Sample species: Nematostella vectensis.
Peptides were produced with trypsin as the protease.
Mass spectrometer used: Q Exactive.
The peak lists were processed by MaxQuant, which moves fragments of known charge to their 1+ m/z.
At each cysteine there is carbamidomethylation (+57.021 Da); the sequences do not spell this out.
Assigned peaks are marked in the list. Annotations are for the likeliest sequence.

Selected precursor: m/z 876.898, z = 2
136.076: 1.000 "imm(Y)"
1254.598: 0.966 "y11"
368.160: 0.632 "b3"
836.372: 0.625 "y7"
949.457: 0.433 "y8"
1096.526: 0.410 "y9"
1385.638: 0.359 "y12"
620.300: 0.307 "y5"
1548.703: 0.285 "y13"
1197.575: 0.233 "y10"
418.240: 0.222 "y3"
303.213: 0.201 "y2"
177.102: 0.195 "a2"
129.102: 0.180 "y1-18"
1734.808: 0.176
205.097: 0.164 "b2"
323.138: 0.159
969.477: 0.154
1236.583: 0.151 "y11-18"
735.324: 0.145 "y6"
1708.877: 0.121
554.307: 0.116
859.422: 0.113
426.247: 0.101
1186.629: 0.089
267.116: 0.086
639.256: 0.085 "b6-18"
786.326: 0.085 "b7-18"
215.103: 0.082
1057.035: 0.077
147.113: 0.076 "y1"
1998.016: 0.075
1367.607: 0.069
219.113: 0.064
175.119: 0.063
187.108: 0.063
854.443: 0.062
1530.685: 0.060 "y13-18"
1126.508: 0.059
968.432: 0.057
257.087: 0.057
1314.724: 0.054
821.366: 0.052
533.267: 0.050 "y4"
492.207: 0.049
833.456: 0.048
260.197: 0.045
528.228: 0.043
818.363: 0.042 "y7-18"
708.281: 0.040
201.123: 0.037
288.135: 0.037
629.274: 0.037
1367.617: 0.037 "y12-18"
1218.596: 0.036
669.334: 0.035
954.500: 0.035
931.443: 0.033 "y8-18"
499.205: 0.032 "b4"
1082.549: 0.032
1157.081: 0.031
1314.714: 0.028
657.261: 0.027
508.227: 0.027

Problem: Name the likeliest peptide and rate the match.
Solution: {"GFYMGTFITDSDDRK": "99%"}

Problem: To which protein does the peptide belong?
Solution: Uncharacterized protein (NEMVEDRAFT_v1g208719, A7S971), residues 297 to 311.

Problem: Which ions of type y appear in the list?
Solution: y1, y2, y3, y4, y5, y6, y7, y8, y9, y10, y11, y12 and y13.

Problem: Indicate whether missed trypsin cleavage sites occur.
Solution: Missed after R14; count 1.

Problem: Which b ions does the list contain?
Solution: b2, b3 and b4.